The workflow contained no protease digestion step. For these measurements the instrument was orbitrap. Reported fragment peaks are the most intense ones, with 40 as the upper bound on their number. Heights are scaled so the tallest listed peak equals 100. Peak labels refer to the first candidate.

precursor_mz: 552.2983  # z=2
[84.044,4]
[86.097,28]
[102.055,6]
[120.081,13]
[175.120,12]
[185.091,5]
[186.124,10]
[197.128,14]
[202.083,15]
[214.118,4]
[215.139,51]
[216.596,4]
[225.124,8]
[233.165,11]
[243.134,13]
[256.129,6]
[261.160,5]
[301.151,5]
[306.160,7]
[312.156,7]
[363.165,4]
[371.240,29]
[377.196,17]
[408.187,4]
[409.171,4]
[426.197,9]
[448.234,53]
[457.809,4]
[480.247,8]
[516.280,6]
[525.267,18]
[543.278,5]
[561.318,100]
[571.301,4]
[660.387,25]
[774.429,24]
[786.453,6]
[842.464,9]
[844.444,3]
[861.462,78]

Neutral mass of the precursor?
It is 1102.582 Da, since (m/z − 1.00728) × 2 gives that value.

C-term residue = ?
R (arginine).

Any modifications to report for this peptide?
No, none.

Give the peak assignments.
175.120: y1 +R; 306.160: y2 +M; 377.196: y3 +A; 448.234: y4 +A; 561.318: y5 +L; 660.387: y6 +V; 774.429: y7 +N; 861.462: y8 +S; 243.134: b2 +EL; 543.278: b5 +SNV; 225.124: b2-H2O; 312.156: b3-H2O; 426.197: b4-H2O; 525.267: b5-H2O; 102.055: a1; 215.139: a2; 186.124: int. NV-CO; 202.083: int. SN; 214.118: int. NV; 301.151: int. SNV; 84.044: imm E-H2O; 86.097: imm L/I

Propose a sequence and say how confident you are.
{"ELSNVLAAMR": "99%"}

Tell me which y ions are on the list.
y1, y2, y3, y4, y5, y6, y7 and y8.

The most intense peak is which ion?
The peak at m/z 561.318 is the ion y5, which here means the last 5 residues (LAAMR), charge 1+.

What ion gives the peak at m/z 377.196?
Assignment for m/z 377.196: y3, i.e. the last 3 residues (AMR), charge 1+.

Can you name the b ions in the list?
b2 and b5.